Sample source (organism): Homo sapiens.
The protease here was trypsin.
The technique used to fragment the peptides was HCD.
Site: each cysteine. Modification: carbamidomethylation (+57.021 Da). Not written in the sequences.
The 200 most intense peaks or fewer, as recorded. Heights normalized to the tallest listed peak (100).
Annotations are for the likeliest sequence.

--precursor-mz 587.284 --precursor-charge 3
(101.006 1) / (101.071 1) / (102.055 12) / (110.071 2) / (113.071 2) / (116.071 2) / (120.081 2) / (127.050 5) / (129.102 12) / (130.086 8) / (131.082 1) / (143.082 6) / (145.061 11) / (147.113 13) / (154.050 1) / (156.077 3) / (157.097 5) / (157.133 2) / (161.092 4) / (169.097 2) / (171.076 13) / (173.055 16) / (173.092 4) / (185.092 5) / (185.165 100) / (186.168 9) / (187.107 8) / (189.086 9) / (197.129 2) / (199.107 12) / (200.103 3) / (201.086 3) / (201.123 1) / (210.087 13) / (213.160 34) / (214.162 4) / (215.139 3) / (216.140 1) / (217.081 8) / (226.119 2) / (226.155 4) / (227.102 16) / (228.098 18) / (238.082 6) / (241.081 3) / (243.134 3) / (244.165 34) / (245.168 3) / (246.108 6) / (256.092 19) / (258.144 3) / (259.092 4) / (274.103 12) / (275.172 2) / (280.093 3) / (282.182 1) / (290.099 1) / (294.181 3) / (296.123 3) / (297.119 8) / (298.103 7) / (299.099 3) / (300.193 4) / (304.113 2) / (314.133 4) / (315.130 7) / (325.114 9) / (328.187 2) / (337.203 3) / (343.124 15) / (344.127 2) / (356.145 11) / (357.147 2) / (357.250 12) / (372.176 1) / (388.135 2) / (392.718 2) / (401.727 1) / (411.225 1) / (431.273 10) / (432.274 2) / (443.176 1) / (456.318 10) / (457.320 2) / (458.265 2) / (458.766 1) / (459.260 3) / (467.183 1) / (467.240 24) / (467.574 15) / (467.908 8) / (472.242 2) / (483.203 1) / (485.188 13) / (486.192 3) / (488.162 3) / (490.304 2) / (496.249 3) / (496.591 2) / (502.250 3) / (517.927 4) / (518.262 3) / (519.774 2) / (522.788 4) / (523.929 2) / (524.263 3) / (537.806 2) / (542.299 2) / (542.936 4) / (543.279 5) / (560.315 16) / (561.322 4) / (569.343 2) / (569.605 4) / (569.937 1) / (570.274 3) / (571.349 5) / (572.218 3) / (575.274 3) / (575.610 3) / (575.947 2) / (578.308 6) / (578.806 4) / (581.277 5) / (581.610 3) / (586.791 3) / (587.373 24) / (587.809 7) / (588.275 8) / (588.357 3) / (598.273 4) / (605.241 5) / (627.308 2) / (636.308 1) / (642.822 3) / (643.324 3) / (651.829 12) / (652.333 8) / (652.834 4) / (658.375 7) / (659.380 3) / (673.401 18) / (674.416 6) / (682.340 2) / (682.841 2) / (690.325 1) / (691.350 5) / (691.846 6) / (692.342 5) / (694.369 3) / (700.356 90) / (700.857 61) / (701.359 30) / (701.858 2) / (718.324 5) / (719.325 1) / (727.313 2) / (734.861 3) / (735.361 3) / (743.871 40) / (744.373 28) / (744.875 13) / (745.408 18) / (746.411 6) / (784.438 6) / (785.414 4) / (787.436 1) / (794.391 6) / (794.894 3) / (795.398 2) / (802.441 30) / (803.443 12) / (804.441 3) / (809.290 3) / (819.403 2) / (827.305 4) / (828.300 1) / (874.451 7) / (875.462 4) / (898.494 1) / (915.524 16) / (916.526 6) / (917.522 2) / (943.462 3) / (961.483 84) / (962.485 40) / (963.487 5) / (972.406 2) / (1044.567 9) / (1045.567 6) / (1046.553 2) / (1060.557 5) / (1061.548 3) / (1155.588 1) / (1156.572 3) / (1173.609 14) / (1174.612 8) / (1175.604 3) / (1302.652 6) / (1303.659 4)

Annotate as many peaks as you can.
147.11 → y1
275.17 → y2
431.27 → y3
560.32 → y4
673.40 → y5
337.20 → y5(2+)
802.44 → y6
401.73 → y6(2+)
915.52 → y7
458.27 → y7(2+)
1044.57 → y8
522.79 → y8(2+)
1173.61 → y9
1302.65 → y10
651.83 → y10(2+)
700.36 → y11(2+)
743.87 → y12(2+)
496.25 → y12(3+)
794.39 → y13(2+)
173.06 → b2
274.10 → b3
129.10 → y1-18
130.09 → y1-17
258.14 → y2-17
542.30 → y4-18
785.41 → y6-17
392.72 → y6-18(2+)
898.49 → y7-17
578.31 → y9-18(2+)
642.82 → y10-18(2+)
691.35 → y11-18(2+)
691.85 → y11-17(2+)
734.86 → y12-18(2+)
735.36 → y12-17(2+)
256.09 → b3-18
343.12 → b4-18
827.31 → b8-18
145.06 → a2
246.11 → a3
581.28 → prec-18(3+)
296.12 → SPE-18 internal
314.13 → SPE internal
356.15 → PEE internal
372.18 → EEI internal
388.14 → EEE internal
443.18 → SPEE internal
485.19 → PEEE internal
598.27 → PEEEI internal
727.31 → PEEEIE internal
101.07 → imm Q
102.06 → imm E
344.13 → b4-18 iso1
357.15 → PEE internal iso1
432.27 → y3 iso1
458.77 → y7(2+) iso1
486.19 → PEEE internal iso1
561.32 → y4 iso1
578.81 → y9-18(2+) iso1
581.61 → prec-18(3+) iso1
643.32 → y10-18(2+) iso1
652.33 → y10(2+) iso1
652.83 → y10(2+) iso2
692.34 → y11-17(2+) iso1
700.86 → y11(2+) iso1
701.36 → y11(2+) iso2
701.86 → y11(2+) iso3
744.37 → y12(2+) iso1
744.88 → y12(2+) iso2
794.89 → y13(2+) iso1
795.40 → y13(2+) iso2
803.44 → y6 iso1
804.44 → y6 iso2
916.53 → y7 iso1
917.52 → y7 iso2
1045.57 → y8 iso1
1174.61 → y9 iso1
1303.66 → y10 iso1

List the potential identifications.
DGTSPEEEIEIERQK
P(correct): 99%